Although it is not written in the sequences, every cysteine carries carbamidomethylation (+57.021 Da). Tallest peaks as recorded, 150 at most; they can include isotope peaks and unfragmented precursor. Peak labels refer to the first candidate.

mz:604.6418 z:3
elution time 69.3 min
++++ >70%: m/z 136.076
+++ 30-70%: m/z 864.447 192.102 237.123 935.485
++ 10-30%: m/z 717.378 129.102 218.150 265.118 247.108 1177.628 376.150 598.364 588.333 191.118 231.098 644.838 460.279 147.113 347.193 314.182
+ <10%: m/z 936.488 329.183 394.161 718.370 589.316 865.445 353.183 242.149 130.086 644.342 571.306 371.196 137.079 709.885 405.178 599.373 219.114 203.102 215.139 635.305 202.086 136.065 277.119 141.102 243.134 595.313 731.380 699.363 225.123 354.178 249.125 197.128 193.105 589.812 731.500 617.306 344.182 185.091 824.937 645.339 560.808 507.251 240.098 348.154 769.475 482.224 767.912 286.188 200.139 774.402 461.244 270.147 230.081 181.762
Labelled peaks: 147.113 (y1), 218.150 (y2), 347.193 (y3), 460.279 (y4), 588.333 (y5), 717.378 (y6), 864.447 (y7), 935.485 (y8), 1177.628 (y9), 589.316 (y9^2+), 709.885 (y11^2+), 774.402 (y12^2+), 824.937 (y13^2+), 265.118 (b2), 394.161 (b3), 635.305 (b5), 129.102 (y1-H2O), 130.086 (y1-NH3), 200.139 (y2-H2O), 329.183 (y3-H2O), 571.306 (y5-NH3), 699.363 (y6-H2O), 644.342 (y10-H2O^2+), 247.108 (b2-H2O), 376.150 (b3-H2O), 237.123 (a2), 191.118 (internal-AF-CO), 203.102 (internal-TE-CO), 215.139 (internal-EL-CO), 219.114 (internal-AF), 225.123 (internal-EL-H2O), 231.098 (internal-TE), 242.149 (internal-LQ), 243.134 (internal-EL), 249.125 (internal-FE-CO), 277.119 (internal-FE), 286.188 (internal-K(gg)A-CO), 314.182 (internal-K(gg)A), 344.182 (internal-TEL), 348.154 (internal-AFE), 405.178 (internal-FEQ), 136.076 (imm. Y), 137.079 (imm. Y 13C), 589.812 (y9^2+ 13C), 644.838 (y10-H2O^2+ 13C), 645.339 (y10-H2O^2+ 13C2), 865.445 (y7 13C), 936.488 (y8 13C)
ID: YTELQK(gg)AFEQLEAK - very high, 99%
Mods: a diglycine remnant of ubiquitin on K6; Elemental formula: C81H126N20O27; Share of listed intensity explained: 81%; Source protein: Outer kinetochore KNL1 complex subunit ZWINT (Zwint, Q9CQU5); Residues: 134-147; Measured neutral mass: 1810.904 Da; Order taken from the database: L4-Q5

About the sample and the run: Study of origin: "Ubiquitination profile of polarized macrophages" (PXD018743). The origin of the sample is Mus musculus. Recorded for this sample: material: macrophages; treatment: vehicle (PBS); extract: K-ε-GG ubiquitin remnant peptide enrichment. Digestion: trypsin. Precursors were fragmented using HCD; instrument: Q Exactive.